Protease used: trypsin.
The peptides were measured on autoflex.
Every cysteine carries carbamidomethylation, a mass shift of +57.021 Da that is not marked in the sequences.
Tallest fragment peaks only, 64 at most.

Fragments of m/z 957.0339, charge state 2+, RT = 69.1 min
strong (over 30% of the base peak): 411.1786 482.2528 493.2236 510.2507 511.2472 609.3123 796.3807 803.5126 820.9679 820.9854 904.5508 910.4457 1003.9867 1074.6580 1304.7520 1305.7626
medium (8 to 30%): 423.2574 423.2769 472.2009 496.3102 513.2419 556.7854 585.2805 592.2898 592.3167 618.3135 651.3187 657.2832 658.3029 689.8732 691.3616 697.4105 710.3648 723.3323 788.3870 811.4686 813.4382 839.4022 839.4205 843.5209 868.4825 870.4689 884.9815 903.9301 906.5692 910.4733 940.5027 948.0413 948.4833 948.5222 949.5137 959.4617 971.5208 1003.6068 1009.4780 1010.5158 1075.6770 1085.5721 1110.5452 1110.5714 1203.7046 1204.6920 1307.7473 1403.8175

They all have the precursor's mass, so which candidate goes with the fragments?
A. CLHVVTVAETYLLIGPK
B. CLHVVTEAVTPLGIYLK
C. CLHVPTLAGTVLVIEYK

B fits best.

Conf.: 99%
Fragment matches: y3 at 423.26 | y7 at 803.51 | y8 at 904.55 | y9 at 1003.61 | y10 at 1074.66 | y11 at 1203.70 | y12 at 1304.75 | y13 at 1403.82 | b3 at 411.18 | b4 at 510.25 | b5 at 609.31 | b6 at 710.36 | b7 at 839.40 | b8 at 910.45 | b10 at 1110.57 | y15-H2O++ at 811.47 | a4 at 482.25 | prec-H2O++ at 948.04 | prec-NH3++ at 948.52 | y12 13C at 1305.76